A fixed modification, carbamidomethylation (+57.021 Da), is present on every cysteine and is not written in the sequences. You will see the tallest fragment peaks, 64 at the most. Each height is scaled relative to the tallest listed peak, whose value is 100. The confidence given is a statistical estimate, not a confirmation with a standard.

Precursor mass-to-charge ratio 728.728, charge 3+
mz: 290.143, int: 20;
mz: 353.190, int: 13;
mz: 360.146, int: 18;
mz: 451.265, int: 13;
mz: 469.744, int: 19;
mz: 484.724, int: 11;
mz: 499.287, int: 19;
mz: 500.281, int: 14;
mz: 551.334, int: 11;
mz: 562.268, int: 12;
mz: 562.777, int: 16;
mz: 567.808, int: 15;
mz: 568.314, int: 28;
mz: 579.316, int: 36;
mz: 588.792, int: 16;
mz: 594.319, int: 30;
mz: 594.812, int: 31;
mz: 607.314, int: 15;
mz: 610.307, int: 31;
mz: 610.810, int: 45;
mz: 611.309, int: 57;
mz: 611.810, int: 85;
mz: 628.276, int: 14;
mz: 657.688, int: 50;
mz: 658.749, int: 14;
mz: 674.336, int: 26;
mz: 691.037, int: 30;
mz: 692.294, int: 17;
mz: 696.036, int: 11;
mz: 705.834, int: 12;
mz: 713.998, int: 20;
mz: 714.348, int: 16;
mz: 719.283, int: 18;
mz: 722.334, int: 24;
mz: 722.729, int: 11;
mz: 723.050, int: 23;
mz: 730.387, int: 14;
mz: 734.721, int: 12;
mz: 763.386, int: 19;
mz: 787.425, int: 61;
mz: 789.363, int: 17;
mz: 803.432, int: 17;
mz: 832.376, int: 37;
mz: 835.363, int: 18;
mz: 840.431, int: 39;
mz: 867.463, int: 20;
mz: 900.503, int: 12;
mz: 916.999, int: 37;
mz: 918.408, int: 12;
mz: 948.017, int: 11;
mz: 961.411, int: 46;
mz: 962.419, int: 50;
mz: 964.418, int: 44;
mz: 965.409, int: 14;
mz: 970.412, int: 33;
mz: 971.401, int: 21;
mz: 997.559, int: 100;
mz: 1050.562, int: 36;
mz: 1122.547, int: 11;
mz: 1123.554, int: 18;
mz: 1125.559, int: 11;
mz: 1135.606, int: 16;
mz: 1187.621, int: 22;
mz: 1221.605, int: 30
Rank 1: ITHVQFNPIHPIIIVGDDR (65%); or LTHVQFNPIHPIIIVGDDR (30%)
Mass alone cannot separate the I and L versions.
Matched peaks for the leading candidate:
ion	m/z
y2	290.143
b4	451.265
y9^2	499.287
y10^2	567.808
b5	579.316
b10^2	594.319
y6	674.336
y18^3	691.037
parent-H2O^3	722.729
parent-NH3^3	723.050
y7	787.425
y14^2	803.432
b7	840.431
y15^2	867.463
y8	900.503
y16^2	916.999
b17^2	948.017
y9	997.559
b9	1050.562
b10	1187.621

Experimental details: Sample conditions: organism: Macaca fascicularis; material: sperm. Proteolysis: trypsin. Note that the instrument was timsTOF Pro.